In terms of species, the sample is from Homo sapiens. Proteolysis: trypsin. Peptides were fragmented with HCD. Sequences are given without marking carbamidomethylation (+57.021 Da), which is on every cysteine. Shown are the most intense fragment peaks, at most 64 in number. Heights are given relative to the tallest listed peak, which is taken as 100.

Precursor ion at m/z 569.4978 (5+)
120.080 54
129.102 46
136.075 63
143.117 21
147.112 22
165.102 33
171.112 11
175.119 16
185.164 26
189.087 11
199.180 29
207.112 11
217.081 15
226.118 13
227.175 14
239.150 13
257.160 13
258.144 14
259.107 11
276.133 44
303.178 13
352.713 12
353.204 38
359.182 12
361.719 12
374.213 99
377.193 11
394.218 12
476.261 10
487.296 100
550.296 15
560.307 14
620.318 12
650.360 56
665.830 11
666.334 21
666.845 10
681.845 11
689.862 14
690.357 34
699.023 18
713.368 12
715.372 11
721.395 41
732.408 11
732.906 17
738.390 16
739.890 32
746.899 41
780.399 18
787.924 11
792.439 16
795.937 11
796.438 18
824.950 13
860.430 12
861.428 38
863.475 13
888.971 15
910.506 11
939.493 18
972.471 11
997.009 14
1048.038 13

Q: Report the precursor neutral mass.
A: Taking the proton mass 1.00728 off the m/z and then multiplying by 5 gives 2842.453 Da.

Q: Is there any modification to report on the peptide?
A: Nope.

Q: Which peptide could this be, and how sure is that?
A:
#1 QKHVSGITDTEEERIKEAAAYIAQR (99%)

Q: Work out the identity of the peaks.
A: [(175.119, "y1+"), (303.178, "y2+"), (374.213, "y3+"), (487.296, "y4+"), (650.360, "y5+"), (721.395, "y6+"), (792.439, "y7+"), (863.475, "y8+"), (888.971, "y15++"), (939.493, "y16++"), (997.009, "y17++"), (257.160, "b2+"), (394.218, "b3+"), (165.102, "b4+++"), (239.150, "b2-H2O+"), (120.080, "b2-H2O++"), (377.193, "b3-NH3+"), (476.261, "b4-NH3+"), (620.318, "b6-NH3+"), (732.408, "b7-H2O+"), (143.117, "int GI-CO"), (171.112, "int GI"), (189.087, "int TD-CO"), (217.081, "int TD"), (258.144, "int KE"), (136.075, "immonium Y")]

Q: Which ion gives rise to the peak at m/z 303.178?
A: m/z 303.178 is labelled y2+, which refers to the last 2 residues (QR), charge 1+.

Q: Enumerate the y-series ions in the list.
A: y1, y2, y3, y4, y5, y6, y7, y8, y15, y16 and y17.